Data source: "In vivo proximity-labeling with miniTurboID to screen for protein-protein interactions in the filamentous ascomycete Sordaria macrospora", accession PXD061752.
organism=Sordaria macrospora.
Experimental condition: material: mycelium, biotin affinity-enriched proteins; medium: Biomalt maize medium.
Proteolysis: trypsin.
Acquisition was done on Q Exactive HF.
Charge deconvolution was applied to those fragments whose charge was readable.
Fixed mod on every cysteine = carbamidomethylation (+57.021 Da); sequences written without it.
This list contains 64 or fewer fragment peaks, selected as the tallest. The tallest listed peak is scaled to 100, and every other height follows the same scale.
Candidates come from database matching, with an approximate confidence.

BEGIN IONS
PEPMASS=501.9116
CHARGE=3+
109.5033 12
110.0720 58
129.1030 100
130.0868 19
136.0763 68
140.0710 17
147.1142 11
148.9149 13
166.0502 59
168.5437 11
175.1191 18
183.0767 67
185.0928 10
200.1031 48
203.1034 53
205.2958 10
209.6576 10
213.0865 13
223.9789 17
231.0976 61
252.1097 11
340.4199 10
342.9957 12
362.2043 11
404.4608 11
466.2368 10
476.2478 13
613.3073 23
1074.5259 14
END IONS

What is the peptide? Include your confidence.
AQTEYNALHNTNK
Probability: 99%
Alternative assignments: none close

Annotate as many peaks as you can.
m/z 147.1142: y1
m/z 362.2043: y3
m/z 476.2478: y4
m/z 613.3073: y5
m/z 1074.5259: y9
m/z 200.1031: b2
m/z 129.1030: y1-H2O
m/z 130.0868: y1-NH3
m/z 183.0767: b2-NH3
m/z 203.1034: internal-TE-CO
m/z 213.0865: internal-TE-H2O
m/z 231.0976: internal-TE
m/z 252.1097: internal-HN
m/z 110.0720: immonium H
m/z 136.0763: immonium Y

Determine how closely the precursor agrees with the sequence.
The computed m/z is 501.9111; the error is therefore +1.1 ppm.

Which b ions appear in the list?
b2.